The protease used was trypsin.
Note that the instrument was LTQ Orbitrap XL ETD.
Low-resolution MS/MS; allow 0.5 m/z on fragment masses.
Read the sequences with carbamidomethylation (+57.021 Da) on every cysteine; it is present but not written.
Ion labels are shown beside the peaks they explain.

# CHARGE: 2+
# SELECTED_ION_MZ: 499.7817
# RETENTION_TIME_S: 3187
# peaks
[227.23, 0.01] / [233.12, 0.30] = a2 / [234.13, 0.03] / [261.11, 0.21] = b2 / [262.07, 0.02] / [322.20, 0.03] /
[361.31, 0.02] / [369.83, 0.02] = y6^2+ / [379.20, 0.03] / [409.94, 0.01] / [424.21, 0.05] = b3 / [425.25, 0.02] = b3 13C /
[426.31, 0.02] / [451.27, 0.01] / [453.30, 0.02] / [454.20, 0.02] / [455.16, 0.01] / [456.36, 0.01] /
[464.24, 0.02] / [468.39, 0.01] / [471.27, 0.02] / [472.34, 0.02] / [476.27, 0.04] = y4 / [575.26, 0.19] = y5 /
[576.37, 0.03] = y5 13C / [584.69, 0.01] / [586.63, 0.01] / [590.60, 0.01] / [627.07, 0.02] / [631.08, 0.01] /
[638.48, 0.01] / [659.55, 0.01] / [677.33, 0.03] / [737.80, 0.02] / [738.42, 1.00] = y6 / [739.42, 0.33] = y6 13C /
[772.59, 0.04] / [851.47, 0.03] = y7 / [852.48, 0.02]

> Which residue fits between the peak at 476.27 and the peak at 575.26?
Measured gap 98.99 versus residue mass 99.07: a match to valine (V).

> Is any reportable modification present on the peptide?
No reportable modification.

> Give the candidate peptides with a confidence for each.
#1 FLYVDITK	99%

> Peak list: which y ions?
y4, y5, y6 and y7.